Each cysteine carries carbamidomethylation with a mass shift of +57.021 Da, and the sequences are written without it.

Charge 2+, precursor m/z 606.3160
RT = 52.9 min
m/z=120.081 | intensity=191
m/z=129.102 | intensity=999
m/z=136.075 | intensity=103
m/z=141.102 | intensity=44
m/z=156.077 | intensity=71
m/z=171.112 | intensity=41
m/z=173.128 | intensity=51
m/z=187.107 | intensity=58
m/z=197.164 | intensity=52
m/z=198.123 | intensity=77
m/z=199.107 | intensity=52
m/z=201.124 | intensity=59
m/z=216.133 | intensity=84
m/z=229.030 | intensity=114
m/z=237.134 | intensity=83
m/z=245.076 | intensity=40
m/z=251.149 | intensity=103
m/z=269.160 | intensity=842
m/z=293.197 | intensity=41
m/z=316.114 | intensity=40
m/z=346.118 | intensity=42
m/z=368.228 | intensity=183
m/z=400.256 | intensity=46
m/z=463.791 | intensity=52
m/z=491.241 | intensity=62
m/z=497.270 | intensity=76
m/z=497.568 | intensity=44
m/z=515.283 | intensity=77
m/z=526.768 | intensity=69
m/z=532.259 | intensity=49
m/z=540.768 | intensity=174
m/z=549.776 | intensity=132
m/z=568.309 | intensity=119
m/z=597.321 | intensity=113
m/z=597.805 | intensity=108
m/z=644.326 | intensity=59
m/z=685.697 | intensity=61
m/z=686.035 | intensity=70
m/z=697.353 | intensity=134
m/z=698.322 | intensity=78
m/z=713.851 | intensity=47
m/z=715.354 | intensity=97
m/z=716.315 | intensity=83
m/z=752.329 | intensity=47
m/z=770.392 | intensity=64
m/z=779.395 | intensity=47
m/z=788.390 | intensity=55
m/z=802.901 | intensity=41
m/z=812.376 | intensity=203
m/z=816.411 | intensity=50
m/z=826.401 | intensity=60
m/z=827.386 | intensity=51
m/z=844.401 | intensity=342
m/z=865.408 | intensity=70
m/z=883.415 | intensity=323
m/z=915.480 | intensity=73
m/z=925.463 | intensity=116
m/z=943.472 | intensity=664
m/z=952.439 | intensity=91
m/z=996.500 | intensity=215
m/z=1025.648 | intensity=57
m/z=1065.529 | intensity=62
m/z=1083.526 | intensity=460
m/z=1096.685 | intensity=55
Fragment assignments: 173.128 = int SL-28, 198.123 = b2-18, 199.107 = b2-17, 201.124 = int SL, 216.133 = b2, 237.134 = int VH, 245.076 = int DE, 251.149 = y2-18, 269.160 = y2, 316.114 = int ADE, 368.228 = y3, 400.256 = b4, 497.270 = y4, 515.283 = b5, 532.259 = b10-17(2+), 540.768 = b10(2+), 568.309 = y5, 597.805 = precursor-17(2+), 644.326 = b6, 697.353 = y6, 715.354 = b7, 812.376 = y7, 816.411 = a8, 826.401 = b8-18, 827.386 = b8-17, 844.401 = b8, 865.408 = y8-18, 883.415 = y8, 915.480 = a9, 925.463 = b9-18, 943.472 = b9, 996.500 = y9, 1065.529 = y10-18, 1083.526 = y10
Proposed peptides:
1) KSLADEAEVHL | confident, 99%
Chemical formula: C52H86N14O19
Matched intensity: 63%
Backbone bonds with an ion: 10 of 10
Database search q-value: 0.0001
Protein match: Growth arrest-specific protein 7 (GAS7, O60861)
Taxon: Homo sapiens

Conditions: The sample was taken from Homo sapiens. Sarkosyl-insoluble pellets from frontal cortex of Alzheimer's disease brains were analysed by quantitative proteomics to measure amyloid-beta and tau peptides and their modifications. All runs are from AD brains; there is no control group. Proteolysis: Lys-N. For these measurements the instrument was Orbitrap Eclipse and fragmentation was done by HCD.